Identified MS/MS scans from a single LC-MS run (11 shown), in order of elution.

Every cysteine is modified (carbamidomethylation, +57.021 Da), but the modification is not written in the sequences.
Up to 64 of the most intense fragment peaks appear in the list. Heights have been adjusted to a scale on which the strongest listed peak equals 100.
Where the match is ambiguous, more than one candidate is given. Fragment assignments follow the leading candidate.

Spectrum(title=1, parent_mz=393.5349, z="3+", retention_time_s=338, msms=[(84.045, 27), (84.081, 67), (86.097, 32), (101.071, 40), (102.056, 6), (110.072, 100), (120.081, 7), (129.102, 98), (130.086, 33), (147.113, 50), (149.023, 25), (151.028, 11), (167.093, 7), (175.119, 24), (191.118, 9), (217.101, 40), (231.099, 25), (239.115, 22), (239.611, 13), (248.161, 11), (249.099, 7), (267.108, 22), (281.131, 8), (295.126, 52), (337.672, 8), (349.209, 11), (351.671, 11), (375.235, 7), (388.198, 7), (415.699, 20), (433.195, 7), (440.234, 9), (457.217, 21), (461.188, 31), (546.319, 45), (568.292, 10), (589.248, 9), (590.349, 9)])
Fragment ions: {"imm H": 110.072, "y1-H2O": 129.102, "imm K-NH3": 84.081, "b5^2+": 295.126, "y1": 147.113, "imm Q": 101.071, "y1-NH3": 130.086, "imm L/I": 86.097, "b4": 461.188, "imm E-H2O": 84.045, "b4^2+": 231.099, "b2": 267.108, "a2": 239.115, "b8-H2O^2+": 457.217, "b7^2+": 415.699, "y2": 248.161, "b6^2+": 351.671, "y3": 349.209, "y5": 590.349, "b5": 589.248, "a4": 433.195, "b2-H2O": 249.099, "imm E": 102.056}
Peptide: HEGHQLQTTK - 0.99
Formula: C49H79N17O17 | Explained intensity: 76% | Stretches of unproven order: H1-E2, G3-H4

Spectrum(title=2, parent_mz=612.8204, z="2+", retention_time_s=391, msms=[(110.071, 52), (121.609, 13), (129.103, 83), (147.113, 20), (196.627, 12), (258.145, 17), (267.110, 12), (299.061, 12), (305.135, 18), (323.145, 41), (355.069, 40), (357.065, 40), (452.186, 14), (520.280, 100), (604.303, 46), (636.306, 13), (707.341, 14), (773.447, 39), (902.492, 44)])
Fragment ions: {"y9^2+": 520.280, "y1-H2O": 129.103, "imm H": 110.071, "p-NH3^2+": 604.303, "y8": 902.492, "b3": 323.145, "y7": 773.447, "y1": 147.113, "b3-H2O": 305.135, "y2-H2O": 258.145, "b4": 452.186, "b7": 707.341, "b6": 636.306, "internal HE": 267.110}
Peptide: NAHEALANKEK - 0.99
Formula: C51H85N17O18 | Explained intensity: 81% | From protein: Large ribosomal subunit protein mL45 (100679739, A0A7M7GER0) | Stretches of unproven order: N1-A2, A5-L6, N8-E10

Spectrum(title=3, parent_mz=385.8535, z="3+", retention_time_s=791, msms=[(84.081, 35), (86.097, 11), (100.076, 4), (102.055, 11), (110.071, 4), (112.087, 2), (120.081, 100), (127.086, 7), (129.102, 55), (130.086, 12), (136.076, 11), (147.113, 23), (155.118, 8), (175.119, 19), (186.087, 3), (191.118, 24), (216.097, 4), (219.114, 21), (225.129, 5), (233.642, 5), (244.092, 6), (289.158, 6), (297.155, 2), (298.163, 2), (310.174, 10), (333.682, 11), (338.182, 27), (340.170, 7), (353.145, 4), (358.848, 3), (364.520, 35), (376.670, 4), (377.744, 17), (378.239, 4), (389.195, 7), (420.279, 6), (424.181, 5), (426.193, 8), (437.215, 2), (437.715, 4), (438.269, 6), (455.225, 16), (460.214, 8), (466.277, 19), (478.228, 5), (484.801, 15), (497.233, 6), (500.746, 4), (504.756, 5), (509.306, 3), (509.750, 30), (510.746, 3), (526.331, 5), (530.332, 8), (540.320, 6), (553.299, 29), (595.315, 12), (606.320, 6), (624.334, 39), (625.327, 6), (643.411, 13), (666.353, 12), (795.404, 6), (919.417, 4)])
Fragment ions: {"imm K-NH3": 84.081, "p-CH4SO^3+": 364.520, "y2": 338.182, "a2": 219.114, "y3": 466.277, "y1": 175.119, "y7^2+": 455.225, "y4": 595.315, "y5": 666.353, "imm E": 102.055, "y5^2+": 333.682, "imm Y": 136.076, "y6-H2O^2+": 389.195, "y4-H2O^2+": 289.158, "b5-CH4SO": 497.233, "y6": 795.404, "y3^2+": 233.642, "y8^2+": 504.756, "y3-NH3^2+": 225.129, "y4^2+": 298.163, "b3-CH4SO": 297.155, "imm R-NH3": 112.087}
Peptide: M(ox)VNEAEKYR - 0.99
Formula: C48H78N14O17S | Explained intensity: 35% | Stretches of unproven order: none

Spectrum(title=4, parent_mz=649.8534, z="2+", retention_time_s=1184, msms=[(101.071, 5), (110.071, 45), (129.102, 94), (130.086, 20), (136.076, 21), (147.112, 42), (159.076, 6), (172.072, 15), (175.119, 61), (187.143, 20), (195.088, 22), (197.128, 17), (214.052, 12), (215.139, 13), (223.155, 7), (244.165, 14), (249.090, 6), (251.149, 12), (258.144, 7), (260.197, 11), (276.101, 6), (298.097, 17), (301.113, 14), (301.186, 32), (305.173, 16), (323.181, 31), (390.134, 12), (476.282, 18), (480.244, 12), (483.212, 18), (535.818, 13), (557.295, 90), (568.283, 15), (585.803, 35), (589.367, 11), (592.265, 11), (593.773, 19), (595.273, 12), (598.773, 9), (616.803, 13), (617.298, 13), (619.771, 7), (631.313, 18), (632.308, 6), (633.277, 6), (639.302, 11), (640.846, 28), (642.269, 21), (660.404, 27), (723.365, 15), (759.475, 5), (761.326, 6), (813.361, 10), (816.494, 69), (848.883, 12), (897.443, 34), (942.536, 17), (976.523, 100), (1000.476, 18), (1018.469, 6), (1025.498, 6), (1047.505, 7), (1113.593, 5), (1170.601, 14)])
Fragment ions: {"y9": 976.523, "y10^2+": 557.295, "y8": 816.494, "y1": 175.119, "imm H": 110.071, "y11^2+": 585.803, "b3": 323.181, "p-H2O^2+": 640.846, "y6": 660.404, "internal GH": 195.088, "internal TI-CO": 187.143, "y4": 476.282, "b4": 483.212, "internal HC": 298.097, "internal TI-H2O": 197.128, "b3-H2O": 305.173, "y11": 1170.601, "internal TI": 215.139, "y5": 589.367, "b6": 639.302, "y7": 759.475, "y10": 1113.593}
Peptide: KGHCGVAISTIR - 0.99
Formula: C54H95N19O16S | Explained intensity: 51% | Stretches of unproven order: S9-I11
Likely co-fragmented peptide: NGENYKDGFEK/2 at m/z 650.79, with y1 147.112, b2 172.072, b3 301.113, y4 480.244, y5 595.273, y6 723.365, y8 1000.476

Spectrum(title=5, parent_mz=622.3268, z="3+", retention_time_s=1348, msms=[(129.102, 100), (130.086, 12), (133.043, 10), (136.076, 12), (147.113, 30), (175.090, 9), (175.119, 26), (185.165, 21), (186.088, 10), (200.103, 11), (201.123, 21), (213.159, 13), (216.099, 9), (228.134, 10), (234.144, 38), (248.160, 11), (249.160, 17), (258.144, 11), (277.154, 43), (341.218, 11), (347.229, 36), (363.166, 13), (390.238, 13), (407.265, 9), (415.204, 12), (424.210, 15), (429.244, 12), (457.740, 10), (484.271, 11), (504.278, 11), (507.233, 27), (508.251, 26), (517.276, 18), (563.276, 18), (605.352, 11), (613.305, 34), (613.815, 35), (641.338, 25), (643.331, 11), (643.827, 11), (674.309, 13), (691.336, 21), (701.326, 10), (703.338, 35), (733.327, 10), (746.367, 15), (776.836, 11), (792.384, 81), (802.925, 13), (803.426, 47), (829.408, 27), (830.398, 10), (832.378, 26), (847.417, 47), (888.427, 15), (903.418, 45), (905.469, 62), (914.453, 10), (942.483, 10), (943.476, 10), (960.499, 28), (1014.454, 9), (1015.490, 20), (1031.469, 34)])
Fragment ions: {"y1-H2O": 129.102, "y7": 792.384, "y8": 905.469, "b8": 847.417, "y1": 147.113, "b9": 960.499, "b8-H2O": 829.408, "y6": 691.336, "y5": 563.276, "b7": 746.367, "b8^2+": 424.210, "y6-NH3": 674.309, "y1-NH3": 130.086, "b8-H2O^2+": 415.204, "y2": 248.160, "b12-NH3^2+ 13C": 643.827, "b12-NH3^2+": 643.331, "b9-NH3": 943.476, "b9-H2O": 942.483}
Peptide: KTTTAENTLITQNNSTK - 0.99
Formula: C76H133N23O31 | Explained intensity: 38% | From protein: Uncharacterized protein (A0A7M6W8J7) | Stretches of unproven order: K1-N7, N13-S15
Likely co-fragmented peptide: IVQAEGEAEAAR/2 at m/z 622.32, with y1 175.119, b2 213.159, b3 341.218, y5 517.276, y7 703.338, y8 832.378, y9 903.418, y10 1031.469

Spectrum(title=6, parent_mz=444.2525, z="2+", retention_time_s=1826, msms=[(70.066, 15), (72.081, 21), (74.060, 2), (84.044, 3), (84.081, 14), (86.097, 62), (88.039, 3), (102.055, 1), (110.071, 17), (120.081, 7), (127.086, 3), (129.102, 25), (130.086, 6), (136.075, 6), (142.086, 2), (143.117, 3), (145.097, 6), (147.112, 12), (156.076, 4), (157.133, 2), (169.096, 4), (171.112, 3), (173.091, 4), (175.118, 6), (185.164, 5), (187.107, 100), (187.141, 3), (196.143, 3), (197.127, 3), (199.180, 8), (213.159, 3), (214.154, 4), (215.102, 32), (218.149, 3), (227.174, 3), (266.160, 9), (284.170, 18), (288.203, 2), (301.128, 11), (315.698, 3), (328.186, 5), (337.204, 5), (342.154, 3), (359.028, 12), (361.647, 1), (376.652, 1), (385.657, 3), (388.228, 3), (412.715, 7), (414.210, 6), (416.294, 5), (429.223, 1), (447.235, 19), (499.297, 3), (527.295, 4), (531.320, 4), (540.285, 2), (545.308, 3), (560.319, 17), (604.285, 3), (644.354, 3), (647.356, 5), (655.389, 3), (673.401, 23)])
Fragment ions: {"a2": 187.107, "imm L/I": 86.097, "b2": 215.102, "y1-H2O": 129.102, "y5": 673.401, "imm V": 72.081, "y3": 447.235, "y2": 284.170, "y4": 560.319, "imm H": 110.071, "imm K-NH3": 84.081, "y1": 147.112, "internal YH": 301.128, "y2-H2O": 266.160, "internal LI-CO": 199.180, "y1-NH3": 130.086, "internal IYH": 414.210, "imm Y": 136.075, "y5^2+": 337.204, "internal VL-CO": 185.164, "b3": 328.186, "internal LIYH": 527.295, "internal LI": 227.174, "internal VL": 213.159, "a1": 88.039, "y3-H2O": 429.223}
Peptide: DVLIYHK - 0.99
Formula: C42H66N10O11 | Explained intensity: 75% | From protein: Uncharacterized protein (100118565, A0A7M6UW47) | Stretches of unproven order: D1-V2

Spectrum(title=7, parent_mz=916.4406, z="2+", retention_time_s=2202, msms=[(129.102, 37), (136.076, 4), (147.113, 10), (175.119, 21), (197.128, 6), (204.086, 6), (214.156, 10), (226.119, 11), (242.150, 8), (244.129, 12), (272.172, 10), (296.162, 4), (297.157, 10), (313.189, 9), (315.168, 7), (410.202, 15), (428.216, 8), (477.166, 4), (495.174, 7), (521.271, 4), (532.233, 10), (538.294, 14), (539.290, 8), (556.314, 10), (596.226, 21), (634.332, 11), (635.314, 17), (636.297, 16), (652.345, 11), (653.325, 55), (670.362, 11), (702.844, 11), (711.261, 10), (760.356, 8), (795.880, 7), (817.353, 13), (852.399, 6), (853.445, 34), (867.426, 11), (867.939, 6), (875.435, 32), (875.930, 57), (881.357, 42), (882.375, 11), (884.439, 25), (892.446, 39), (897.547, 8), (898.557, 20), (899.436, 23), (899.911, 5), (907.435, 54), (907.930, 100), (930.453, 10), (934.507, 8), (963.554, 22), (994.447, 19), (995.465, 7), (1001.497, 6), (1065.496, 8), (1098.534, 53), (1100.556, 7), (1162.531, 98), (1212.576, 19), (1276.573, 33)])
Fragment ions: {"p-NH3^2+": 907.930, "y10": 1162.531, "b6-NH3": 653.325, "p-H2O^2+": 907.435, "y10-CH4SO": 1098.534, "y7": 881.357, "y11": 1276.573, "y4": 596.226, "y1": 175.119, "y11-CH4SO": 1212.576, "y8": 994.447, "b4-H2O": 410.202, "b5-H2O": 538.294, "internal DK": 244.129, "y12^2+": 702.844, "b6": 670.362, "b6-H2O": 652.345, "b5": 556.314, "y4-CH4SO": 532.233, "a2": 214.156, "y8-CH4SO": 930.453, "y5": 711.261, "b3": 313.189, "b5-NH3": 539.290, "b2": 242.150, "y13^2+": 760.356, "b4": 428.216, "y9": 1065.496, "b9-NH3": 934.507, "y14^2+": 795.880, "internal ADK": 315.168, "y15^2+": 852.399, "b3-NH3": 296.162}
Peptide: QLADKNPALGIDCM(ox)NR - 0.99
Formula: C74H126N24O26S2 | Explained intensity: 60% | From protein: T-complex protein 1 subunit epsilon (100115898, A0A7M7G6V9) | Stretches of unproven order: G10-I11, C13-N15

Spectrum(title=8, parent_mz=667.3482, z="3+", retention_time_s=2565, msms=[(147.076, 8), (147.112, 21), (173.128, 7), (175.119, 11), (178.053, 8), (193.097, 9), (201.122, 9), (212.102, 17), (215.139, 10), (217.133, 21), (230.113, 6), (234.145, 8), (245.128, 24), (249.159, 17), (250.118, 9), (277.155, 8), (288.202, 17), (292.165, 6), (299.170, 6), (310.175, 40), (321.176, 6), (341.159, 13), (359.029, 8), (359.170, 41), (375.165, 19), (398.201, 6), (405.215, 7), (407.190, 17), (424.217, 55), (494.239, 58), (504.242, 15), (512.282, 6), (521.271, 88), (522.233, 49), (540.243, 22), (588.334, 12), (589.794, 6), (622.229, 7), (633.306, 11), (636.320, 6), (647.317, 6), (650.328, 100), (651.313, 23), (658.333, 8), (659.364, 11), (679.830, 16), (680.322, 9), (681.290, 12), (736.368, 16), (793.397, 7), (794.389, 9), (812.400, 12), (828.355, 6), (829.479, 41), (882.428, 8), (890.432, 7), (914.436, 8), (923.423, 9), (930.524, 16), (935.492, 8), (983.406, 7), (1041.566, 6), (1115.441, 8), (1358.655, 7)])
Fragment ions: {"y1": 147.112, "y14^2+": 679.830, "y15^2+": 736.368, "y6": 588.334, "y7": 659.364, "b2": 201.122, "y2": 234.145, "a2": 173.128, "y14": 1358.655, "b4-H2O": 398.201, "y3": 321.176, "y13^2+": 636.320}
Peptide: ISNTLISTADTSHAPAVSSK - 0.90
Formula: C84H142N24O32 | Explained intensity: 12% | Stretches of unproven order: I1-S2, N3-L5, T8-H13, P15-V17

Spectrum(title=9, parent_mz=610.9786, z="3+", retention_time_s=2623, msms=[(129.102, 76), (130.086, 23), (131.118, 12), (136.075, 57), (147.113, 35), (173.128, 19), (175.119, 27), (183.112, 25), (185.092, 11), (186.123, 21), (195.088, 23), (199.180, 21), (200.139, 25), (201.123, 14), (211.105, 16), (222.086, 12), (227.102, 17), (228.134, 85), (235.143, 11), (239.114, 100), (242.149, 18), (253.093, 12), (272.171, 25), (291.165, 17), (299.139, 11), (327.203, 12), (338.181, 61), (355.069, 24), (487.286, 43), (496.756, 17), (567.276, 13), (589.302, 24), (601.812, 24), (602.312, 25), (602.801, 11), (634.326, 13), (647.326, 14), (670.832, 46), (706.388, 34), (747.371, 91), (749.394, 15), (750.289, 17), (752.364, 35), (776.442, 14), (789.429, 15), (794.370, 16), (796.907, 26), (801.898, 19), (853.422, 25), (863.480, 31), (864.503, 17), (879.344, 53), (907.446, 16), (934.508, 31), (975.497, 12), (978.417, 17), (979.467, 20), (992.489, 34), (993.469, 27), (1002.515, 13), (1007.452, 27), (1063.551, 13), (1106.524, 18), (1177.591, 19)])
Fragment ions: {"b2": 239.114, "y13^2+": 747.371, "y1-H2O": 129.102, "b3": 338.181, "y5": 487.286, "y1": 147.113, "y14^2+": 796.907, "y6": 602.312, "y1-NH3": 130.086, "y3": 291.165, "y11^2+": 634.326, "y5-H2O^2+": 235.143}
Peptide: THVPEFFTNRDPVGSK - 0.90
Formula: C82H123N23O25 | Explained intensity: 31% | From protein: CRAL-TRIO domain-containing protein (A0A7M7QBA1) | Stretches of unproven order: T1-H2, P4-E5, F6-R10, P12-V13, G14-S15
Likely co-fragmented peptide: INVYYNEASGGKYVPR/3 at m/z 610.65, with y1 175.119, b2 228.134, y2 272.171, b3 327.203, y7 776.442, y9 934.508, y10 1063.551, y11 1177.591

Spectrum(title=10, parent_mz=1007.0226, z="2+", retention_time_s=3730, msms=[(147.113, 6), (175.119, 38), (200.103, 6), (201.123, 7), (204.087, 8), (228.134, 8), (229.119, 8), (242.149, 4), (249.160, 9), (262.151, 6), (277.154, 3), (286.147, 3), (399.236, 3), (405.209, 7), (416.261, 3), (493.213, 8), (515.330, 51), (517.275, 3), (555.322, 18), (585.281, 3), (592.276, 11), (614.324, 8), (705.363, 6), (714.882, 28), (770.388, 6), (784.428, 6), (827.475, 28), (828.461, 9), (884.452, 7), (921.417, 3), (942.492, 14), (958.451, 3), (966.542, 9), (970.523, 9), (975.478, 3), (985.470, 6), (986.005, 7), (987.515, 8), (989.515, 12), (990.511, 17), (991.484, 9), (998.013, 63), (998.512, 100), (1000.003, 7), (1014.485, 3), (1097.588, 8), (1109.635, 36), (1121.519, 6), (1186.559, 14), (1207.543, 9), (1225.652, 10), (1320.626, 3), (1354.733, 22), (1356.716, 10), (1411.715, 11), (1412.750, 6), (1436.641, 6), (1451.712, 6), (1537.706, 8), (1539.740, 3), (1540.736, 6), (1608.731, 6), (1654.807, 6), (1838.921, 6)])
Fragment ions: {"p-NH3^2+": 998.512, "p-H2O^2+": 998.013, "y1": 175.119, "y7": 827.475, "y11^2+": 714.882, "y15^2+": 942.492, "b9": 1186.559, "y11-NH3": 1411.715, "y10-NH3": 1225.652, "y8-NH3": 966.542, "y9-NH3": 1097.588, "b2": 229.119, "internal LN": 228.134, "y14-NH3^2+": 884.452, "a2": 201.123, "y2": 262.151, "y12-H2O^2+": 770.388, "y13-NH3": 1654.807, "b15": 1838.921, "b12 13C": 1540.736, "internal QL": 242.149, "b12": 1539.740, "b5": 585.281}
Peptide: EVLNEWQMRPQQLVSR - 0.90
Formula: C87H141N27O26S | Explained intensity: 51% | From protein: Nucleoside phosphorylase domain-containing protein (100123316, A0A7M7IZJ1) | Stretches of unproven order: L3-E5, W6-R9, P10-Q12, L13-V14

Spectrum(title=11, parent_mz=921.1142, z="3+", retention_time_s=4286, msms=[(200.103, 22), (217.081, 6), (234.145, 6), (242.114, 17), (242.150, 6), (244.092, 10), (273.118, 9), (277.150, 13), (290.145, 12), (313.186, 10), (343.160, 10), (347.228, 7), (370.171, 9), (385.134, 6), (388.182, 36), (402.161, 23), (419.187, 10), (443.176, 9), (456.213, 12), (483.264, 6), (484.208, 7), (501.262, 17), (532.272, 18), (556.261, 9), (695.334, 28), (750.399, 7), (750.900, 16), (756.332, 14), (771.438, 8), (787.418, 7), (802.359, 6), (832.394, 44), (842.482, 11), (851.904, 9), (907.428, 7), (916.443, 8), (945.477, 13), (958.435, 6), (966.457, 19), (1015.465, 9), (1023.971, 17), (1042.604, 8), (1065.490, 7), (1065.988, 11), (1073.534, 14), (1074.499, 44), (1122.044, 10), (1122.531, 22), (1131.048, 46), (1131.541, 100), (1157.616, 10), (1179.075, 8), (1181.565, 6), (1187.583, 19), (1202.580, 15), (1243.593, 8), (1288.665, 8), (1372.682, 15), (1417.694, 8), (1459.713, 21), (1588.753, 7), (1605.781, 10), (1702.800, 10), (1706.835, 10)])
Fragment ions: {"y18^2+": 1074.499, "y6": 832.394, "b4": 388.182, "y5": 695.334, "y3-NH3": 402.161, "internal AQ": 200.103, "y19-NH3^2+": 1122.531, "y12": 1459.713, "y20^2+": 1187.583, "y16^2+": 966.457, "y4": 532.272, "y17^2+": 1023.971, "b3-H2O": 242.114, "b5": 501.262, "y11": 1372.682, "y9": 1202.580, "y8": 1073.534, "y7": 945.477, "y2": 290.145, "y18-NH3^2+": 1065.988, "internal NE": 244.092, "y3": 419.187, "internal AQI": 313.186, "y14": 1702.800, "y2-NH3": 273.118, "b4-H2O": 370.171, "y17-NH3^2+": 1015.465, "y14^2+": 851.904, "y20-NH3^2+": 1179.075, "y13": 1588.753, "y15-NH3^2+": 907.428, "y18-H2O^2+": 1065.490, "internal TD": 217.081, "internal QI": 242.150}
Peptide: STAQILTDTQNESGLEQIHYLEDR - 0.99
Formula: C116H185N33O45 | Explained intensity: 58% | Stretches of unproven order: S1-Q4, T9-Q10, G14-L15, D23-R24

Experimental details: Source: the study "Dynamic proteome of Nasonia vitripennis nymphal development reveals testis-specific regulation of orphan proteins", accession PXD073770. Sample source (organism): Nasonia vitripennis. Enzyme: trypsin. Spectra were acquired on Q Exactive HF.